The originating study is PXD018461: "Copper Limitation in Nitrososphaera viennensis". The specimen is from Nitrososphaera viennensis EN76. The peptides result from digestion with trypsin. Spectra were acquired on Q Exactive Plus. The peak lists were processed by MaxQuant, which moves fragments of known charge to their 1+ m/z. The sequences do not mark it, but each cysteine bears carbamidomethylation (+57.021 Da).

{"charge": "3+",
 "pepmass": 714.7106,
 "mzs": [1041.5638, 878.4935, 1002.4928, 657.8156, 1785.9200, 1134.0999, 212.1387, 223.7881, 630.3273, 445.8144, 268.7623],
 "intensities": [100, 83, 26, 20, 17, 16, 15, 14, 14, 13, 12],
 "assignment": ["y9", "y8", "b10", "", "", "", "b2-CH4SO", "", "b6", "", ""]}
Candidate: KM[+15.9949]PGTVEVSGVYGVYDIIAK (0.60)
Neutral mass: 2141.110 Da